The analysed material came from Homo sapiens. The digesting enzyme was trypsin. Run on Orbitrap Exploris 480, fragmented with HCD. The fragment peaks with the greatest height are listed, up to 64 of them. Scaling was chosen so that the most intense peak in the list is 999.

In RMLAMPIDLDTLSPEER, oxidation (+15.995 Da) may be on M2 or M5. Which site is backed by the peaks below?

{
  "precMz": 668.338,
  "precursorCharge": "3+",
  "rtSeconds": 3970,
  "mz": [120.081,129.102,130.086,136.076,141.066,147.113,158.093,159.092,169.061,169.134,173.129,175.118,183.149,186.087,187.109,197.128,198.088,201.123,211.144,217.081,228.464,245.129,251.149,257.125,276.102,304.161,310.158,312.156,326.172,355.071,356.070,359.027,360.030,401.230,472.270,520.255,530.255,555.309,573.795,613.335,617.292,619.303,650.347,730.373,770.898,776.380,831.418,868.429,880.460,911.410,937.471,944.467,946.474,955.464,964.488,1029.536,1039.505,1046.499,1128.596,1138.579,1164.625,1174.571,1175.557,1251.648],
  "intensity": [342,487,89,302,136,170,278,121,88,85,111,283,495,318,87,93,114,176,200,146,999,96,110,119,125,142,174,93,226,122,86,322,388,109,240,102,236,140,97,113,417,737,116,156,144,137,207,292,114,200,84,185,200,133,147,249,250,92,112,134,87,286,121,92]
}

The site is M5, and the peptide is written RMLAM[Oxidation]PIDLDTLSPEER. A fit to b3^2 at 201.123, b3 at 401.230 and b4 at 472.270 is obtained with M5 and not with M2.

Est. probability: 0.99
Peak annotations: 619.303 is b5, 617.292 is y5, 1174.571 is y10, 175.118 is y1, 158.093 is y1-NH3, 472.270 is b4, 530.255 is y4, 326.172 is PID internal, 831.418 is y7, 944.467 is b8, 201.123 is b3^2, 310.158 is b5^2, 730.373 is y6, 304.161 is y2, 555.309 is b5-CH4SO, 401.230 is b3